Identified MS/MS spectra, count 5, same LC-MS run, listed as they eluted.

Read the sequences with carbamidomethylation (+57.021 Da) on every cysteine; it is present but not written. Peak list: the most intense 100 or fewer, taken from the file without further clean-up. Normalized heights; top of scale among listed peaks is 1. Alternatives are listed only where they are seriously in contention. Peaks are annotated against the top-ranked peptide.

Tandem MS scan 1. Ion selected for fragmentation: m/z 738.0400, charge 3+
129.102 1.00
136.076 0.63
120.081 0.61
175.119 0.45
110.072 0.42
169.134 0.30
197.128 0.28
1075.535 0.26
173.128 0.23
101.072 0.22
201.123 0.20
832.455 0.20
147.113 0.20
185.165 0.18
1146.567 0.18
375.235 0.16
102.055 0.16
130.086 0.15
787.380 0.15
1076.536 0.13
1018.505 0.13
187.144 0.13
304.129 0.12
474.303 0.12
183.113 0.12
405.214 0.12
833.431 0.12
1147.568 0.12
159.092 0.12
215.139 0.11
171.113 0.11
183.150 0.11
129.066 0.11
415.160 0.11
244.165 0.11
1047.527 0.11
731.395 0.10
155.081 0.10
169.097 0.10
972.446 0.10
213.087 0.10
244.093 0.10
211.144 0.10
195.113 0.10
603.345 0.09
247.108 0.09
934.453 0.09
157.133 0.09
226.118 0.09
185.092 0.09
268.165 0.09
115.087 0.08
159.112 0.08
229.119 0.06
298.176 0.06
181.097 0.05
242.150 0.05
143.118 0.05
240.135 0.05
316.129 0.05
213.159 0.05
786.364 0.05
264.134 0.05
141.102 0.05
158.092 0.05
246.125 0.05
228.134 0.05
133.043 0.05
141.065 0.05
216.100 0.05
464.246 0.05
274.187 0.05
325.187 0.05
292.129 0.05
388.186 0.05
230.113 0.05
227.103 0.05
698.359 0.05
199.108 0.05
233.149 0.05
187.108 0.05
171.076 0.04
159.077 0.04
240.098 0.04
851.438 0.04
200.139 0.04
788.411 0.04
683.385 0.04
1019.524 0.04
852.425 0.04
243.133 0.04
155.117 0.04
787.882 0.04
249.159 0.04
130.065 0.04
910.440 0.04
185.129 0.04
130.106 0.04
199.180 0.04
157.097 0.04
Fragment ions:
ion	m/z
a1	101.072
immonium E	102.055
immonium Y	136.076
y1-17	158.092
y1	175.119
internal-VAG	228.134
internal-GGE	244.093
a2	264.134
internal-PVA	268.165
y2	274.187
b2	292.129
internal-TPV	298.176
internal-PVAG	325.187
y3	375.235
b3-17	388.186
b3	405.214
y4	474.303
y5	603.345
y6	731.395
y7	832.455
b7-18	851.438
y9	1018.505
y10	1075.535
y10 iso1	1076.536
y11	1146.567
y11 iso1	1147.568
Possible identities:
- QYLVTYTPVAGGETQEVTVR as its M+1 isotope [90%]

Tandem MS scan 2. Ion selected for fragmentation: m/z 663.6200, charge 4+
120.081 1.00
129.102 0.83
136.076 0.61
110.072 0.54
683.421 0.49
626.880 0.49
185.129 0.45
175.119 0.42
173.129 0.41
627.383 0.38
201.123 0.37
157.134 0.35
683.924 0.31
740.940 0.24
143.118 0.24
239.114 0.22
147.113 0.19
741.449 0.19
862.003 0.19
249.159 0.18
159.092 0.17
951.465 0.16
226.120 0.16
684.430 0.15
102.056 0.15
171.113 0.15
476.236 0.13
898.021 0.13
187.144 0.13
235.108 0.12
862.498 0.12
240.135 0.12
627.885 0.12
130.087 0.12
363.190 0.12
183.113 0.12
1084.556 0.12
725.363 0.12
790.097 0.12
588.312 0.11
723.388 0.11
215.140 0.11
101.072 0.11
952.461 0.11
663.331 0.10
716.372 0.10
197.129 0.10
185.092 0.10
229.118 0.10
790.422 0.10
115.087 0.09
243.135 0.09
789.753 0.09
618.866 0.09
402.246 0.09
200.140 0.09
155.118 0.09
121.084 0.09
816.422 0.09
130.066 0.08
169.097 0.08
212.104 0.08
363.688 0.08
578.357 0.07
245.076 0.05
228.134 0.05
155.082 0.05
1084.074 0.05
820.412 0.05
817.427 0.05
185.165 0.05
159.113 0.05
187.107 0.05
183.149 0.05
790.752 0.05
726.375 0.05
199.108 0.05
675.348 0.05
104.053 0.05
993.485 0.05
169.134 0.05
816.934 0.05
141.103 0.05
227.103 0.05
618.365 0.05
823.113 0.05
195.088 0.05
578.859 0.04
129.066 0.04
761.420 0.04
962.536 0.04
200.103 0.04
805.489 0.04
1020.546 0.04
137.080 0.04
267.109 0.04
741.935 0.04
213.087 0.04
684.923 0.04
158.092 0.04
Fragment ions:
ion	m/z
immonium E	102.056
immonium Y	136.076
immonium Y iso1	137.080
a2	157.134
y1-17	158.092
y1	175.119
b2	185.129
internal-PAA	240.135
y6(2+)	402.246
y10(2+)	578.357
y10(2+) iso1	578.859
y11-17(2+)	618.365
y11-17(2+) iso1	618.866
y11(2+)	626.880
y11(2+) iso1	627.383
y11(2+) iso2	627.885
y12(2+)	683.421
y12(2+) iso1	683.924
y12(2+) iso2	684.430
y13(2+)	740.940
y21(3+)	789.753
y15(2+)	862.003
y15(2+) iso1	862.498
y19(2+)	1084.074
Possible identities:
- IAVSIEDEANKDLPPAALLYRPVR as its M+1 isotope [90%]

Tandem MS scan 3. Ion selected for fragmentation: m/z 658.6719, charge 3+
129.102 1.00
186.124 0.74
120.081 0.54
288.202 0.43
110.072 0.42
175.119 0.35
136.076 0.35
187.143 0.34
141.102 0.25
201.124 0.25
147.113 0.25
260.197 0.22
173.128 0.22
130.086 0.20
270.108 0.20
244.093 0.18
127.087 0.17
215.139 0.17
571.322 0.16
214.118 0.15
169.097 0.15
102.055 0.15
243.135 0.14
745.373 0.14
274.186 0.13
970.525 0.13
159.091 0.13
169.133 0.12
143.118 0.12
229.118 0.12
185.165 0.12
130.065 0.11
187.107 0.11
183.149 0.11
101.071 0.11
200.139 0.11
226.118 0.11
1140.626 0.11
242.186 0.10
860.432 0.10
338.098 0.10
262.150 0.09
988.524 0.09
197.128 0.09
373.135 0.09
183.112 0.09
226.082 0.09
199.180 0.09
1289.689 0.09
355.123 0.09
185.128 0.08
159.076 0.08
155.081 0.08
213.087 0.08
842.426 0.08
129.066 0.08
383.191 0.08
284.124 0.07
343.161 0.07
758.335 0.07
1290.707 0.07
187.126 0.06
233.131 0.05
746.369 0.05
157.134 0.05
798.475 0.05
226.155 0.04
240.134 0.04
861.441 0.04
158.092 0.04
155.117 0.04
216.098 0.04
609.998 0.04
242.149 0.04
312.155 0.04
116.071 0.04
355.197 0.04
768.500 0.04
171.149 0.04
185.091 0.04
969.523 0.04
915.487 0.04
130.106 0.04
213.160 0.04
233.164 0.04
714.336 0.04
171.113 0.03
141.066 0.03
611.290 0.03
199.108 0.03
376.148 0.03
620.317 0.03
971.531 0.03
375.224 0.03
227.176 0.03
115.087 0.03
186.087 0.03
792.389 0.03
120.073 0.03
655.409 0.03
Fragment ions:
ion	m/z
immonium Q	101.071
immonium E	102.055
y1-18	129.102
y1-17	130.086
y1-18 iso1	130.106
y1	147.113
a2	186.124
a2 iso1	187.126
b2	214.118
y2-18	242.186
y2	260.197
b3	343.161
y3	375.224
y7-18	842.426
y7	860.432
y7 iso1	861.441
y8-18	970.525
y8-18 iso1	971.531
y8	988.524
y11	1289.689
Possible identities:
- NVENEVSTLKDQLEDLK [99%]

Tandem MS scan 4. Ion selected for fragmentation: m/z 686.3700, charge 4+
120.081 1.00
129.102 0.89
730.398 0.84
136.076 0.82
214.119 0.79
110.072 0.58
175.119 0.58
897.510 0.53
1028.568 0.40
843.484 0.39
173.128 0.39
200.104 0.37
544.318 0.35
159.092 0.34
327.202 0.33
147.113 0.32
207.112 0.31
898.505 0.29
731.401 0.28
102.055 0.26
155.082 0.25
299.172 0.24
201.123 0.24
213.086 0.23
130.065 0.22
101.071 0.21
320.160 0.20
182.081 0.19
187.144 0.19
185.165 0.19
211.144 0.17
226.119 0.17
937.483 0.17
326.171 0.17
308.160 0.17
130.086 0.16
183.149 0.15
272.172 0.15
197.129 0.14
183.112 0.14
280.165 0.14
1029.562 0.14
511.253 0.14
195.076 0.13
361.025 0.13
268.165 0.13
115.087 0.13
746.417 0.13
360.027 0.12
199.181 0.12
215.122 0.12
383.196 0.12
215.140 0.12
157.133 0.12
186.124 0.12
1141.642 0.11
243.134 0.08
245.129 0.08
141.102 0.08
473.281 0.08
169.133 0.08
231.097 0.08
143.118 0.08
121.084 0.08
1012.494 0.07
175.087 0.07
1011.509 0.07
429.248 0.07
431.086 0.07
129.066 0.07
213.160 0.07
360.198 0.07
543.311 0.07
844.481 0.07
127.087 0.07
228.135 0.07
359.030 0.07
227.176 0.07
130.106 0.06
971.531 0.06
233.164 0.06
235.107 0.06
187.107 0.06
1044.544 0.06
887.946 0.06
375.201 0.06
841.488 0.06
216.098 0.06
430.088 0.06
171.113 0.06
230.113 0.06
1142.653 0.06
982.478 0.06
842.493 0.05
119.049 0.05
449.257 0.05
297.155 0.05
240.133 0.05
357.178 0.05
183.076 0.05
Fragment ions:
ion	m/z
immonium Q	101.071
immonium E	102.055
a1	129.102
a1 iso1	130.106
immonium Y	136.076
immonium W	159.092
y1	175.119
internal-GLP	268.165
internal-LGQ	299.172
b2	320.160
y3	360.198
y4	473.281
y5	544.318
y6	730.398
y6 iso1	731.401
y7	843.484
y7 iso1	844.481
y8	971.531
y9	1028.568
y9 iso1	1029.562
y10	1141.642
y10 iso1	1142.653
Possible identities:
- (carb)-LYPILMSSGLPRETLGQIWALANR [90%]

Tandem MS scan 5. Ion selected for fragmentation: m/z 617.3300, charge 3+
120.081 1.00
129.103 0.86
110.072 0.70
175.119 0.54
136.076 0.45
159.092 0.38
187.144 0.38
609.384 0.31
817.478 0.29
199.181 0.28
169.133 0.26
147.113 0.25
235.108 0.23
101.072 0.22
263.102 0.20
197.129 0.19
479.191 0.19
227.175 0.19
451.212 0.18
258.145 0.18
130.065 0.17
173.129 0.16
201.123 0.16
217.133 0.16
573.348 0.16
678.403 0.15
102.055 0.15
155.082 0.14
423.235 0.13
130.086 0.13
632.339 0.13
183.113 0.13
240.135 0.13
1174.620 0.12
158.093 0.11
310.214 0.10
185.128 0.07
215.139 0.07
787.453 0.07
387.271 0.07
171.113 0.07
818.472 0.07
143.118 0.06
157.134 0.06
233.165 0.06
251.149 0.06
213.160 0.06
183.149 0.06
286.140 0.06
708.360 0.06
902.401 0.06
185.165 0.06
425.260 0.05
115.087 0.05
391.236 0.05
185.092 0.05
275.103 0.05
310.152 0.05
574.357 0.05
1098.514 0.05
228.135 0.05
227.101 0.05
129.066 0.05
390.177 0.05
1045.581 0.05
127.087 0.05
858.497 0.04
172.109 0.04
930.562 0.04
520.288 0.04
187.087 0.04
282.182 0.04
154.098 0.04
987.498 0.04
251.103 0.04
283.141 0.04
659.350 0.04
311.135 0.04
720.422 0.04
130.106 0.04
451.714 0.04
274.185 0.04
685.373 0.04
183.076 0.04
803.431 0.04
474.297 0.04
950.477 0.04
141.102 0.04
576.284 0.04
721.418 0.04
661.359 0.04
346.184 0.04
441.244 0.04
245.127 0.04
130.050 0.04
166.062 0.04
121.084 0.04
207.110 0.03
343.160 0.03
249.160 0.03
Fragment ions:
ion	m/z
a1	101.072
immonium E	102.055
immonium H	110.072
immonium F	120.081
immonium F iso1	121.084
y1-17	158.093
immonium W	159.092
a2	172.109
y1	175.119
b2-17	183.076
y2	274.185
internal-ALP	282.182
b4-18	310.152
b4-17	311.135
y3	387.271
b5-18	423.235
b5	441.244
b9-18(2+)	451.212
b9-18(2+) iso1	451.714
internal-PHED	479.191
b6-18	520.288
y4	573.348
y4 iso1	574.357
y5	720.422
y6	817.478
b9-17	902.401
y7	930.562
y8	1045.581
y9	1174.620
Possible identities:
- QAGALPHEDLPFWLVR as its M+1 isotope [90%]

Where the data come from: Sample organism: Homo sapiens. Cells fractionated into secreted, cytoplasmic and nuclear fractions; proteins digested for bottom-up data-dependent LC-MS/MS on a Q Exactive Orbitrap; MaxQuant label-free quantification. Sample details: material: primary fibroblasts; treatment: untreated control; extract: cytoplasmic fraction; method: LC-MS/MS data-dependent, Q Exactive, label-free. The digesting enzyme was trypsin. Which fragmentation method? HCD.